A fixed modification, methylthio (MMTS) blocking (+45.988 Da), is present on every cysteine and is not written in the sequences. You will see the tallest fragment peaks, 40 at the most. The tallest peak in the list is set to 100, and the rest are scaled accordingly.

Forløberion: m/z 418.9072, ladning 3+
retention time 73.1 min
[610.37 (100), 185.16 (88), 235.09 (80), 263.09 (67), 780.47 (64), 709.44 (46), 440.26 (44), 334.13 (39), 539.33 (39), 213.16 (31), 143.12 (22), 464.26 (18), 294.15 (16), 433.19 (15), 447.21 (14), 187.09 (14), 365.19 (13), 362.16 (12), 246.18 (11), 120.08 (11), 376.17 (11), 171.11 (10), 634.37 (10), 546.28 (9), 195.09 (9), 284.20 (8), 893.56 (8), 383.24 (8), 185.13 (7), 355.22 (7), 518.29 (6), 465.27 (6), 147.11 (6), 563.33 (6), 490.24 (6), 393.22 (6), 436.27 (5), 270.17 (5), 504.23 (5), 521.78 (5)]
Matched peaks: 143.12 -> AV-CO internal, 147.11 -> y1, 171.11 -> AV internal, 185.13 -> LA internal, 185.16 -> a2, 195.09 -> GH internal, 213.16 -> b2, 235.09 -> LC-CO internal, 246.18 -> y2, 263.09 -> LC internal, 270.17 -> y5^2, 284.20 -> LAV internal, 294.15 -> VGH internal, 334.13 -> CLA internal, 355.22 -> y7^2, 362.16 -> b3, 365.19 -> AVGH internal, 376.17 -> LCL internal, 383.24 -> y3, 393.22 -> VGHV internal, 433.19 -> CLAV internal, 440.26 -> y4, 447.21 -> LCLA internal, 518.29 -> a5, 521.78 -> y10^2, 539.33 -> y5, 546.28 -> b5, 610.37 -> y6, 709.44 -> y7, 780.47 -> y8, 893.56 -> y9
Sequences that fit: {"VLCLAVAVGHVK": "99%"}
Modified residues: only the fixed ones
Formula: C56H99N15O13S2
Bond coverage: 10 of 11
Measured neutral mass: 1253.700 Da

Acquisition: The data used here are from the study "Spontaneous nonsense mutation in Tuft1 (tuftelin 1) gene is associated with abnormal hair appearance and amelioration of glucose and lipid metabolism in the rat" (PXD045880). The analysed material came from Rattus norvegicus. Sample details: strain: BXH6 recombinant inbred; material: liver; genotype: wild type. The digest was prepared with trypsin. Recorded with HCD fragmentation (instrument: Orbitrap Exploris 480).